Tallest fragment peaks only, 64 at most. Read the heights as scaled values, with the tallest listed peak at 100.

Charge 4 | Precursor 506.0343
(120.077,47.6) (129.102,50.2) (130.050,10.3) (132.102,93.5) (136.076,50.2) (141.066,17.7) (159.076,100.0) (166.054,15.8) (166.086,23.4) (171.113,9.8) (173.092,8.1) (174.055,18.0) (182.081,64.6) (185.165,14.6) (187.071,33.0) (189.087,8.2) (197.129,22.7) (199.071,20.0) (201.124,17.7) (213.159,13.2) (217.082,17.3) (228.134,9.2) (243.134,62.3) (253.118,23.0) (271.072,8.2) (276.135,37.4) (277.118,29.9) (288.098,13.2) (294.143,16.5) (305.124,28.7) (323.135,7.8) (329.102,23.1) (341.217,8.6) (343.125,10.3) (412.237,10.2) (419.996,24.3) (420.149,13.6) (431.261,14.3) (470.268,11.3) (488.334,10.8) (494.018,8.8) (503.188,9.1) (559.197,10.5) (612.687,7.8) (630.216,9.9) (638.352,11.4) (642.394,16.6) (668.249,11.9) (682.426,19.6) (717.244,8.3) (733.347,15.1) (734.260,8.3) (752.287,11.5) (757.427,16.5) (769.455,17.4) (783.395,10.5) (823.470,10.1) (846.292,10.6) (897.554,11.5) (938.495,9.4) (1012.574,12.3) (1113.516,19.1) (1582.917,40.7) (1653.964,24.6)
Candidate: DAAEIRLVSKDGKSKGIAY
Estimated confidence: 90%
Molecular formula: C88H149N25O29; Monoisotopic mass: 2020.0953 Da; Precursor mass error: +6.3 ppm; Explained intensity: 23%; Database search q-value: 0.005; Protein: Nucleolin (NCL, P19338); Location: 415-433; Taxon: Homo sapiens; Precursor neutral mass: 2020.108 Da
Annotation:
(120.077,47.6)(unknown) (129.102,50.2)(unknown) (130.050,10.3)(unknown) (132.102,93.5)(unknown) (136.076,50.2)(immonium Y) (141.066,17.7)(unknown) (159.076,100.0)(a2) (166.054,15.8)(unknown) (166.086,23.4)(unknown) (171.113,9.8)(unknown) (173.092,8.1)(unknown) (174.055,18.0)(unknown) (182.081,64.6)(y1) (185.165,14.6)(unknown) (187.071,33.0)(b2) (189.087,8.2)(unknown) (197.129,22.7)(unknown) (199.071,20.0)(unknown) (201.124,17.7)(unknown) (213.159,13.2)(unknown) (217.082,17.3)(unknown) (228.134,9.2)(unknown) (243.134,62.3)(unknown) (253.118,23.0)(y2) (271.072,8.2)(unknown) (276.135,37.4)(unknown) (277.118,29.9)(unknown) (288.098,13.2)(unknown) (294.143,16.5)(unknown) (305.124,28.7)(unknown) (323.135,7.8)(unknown) (329.102,23.1)(unknown) (341.217,8.6)(unknown) (343.125,10.3)(unknown) (412.237,10.2)(y8^2) (419.996,24.3)(unknown) (420.149,13.6)(unknown) (431.261,14.3)(unknown) (470.268,11.3)(unknown) (488.334,10.8)(unknown) (494.018,8.8)(unknown) (503.188,9.1)(unknown) (559.197,10.5)(unknown) (612.687,7.8)(unknown) (630.216,9.9)(unknown) (638.352,11.4)(y6) (642.394,16.6)(unknown) (668.249,11.9)(unknown) (682.426,19.6)(unknown) (717.244,8.3)(unknown) (733.347,15.1)(unknown) (734.260,8.3)(unknown) (752.287,11.5)(unknown) (757.427,16.5)(unknown) (769.455,17.4)(unknown) (783.395,10.5)(unknown) (823.470,10.1)(y8) (846.292,10.6)(unknown) (897.554,11.5)(unknown) (938.495,9.4)(y9) (1012.574,12.3)(unknown) (1113.516,19.1)(unknown) (1582.917,40.7)(unknown) (1653.964,24.6)(unknown)

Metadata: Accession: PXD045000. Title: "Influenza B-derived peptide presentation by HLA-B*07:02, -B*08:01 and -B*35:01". Species of origin: Homo sapiens. Which protease was used? None; the peptides were measured undigested. The instrument in this experiment was Q Exactive.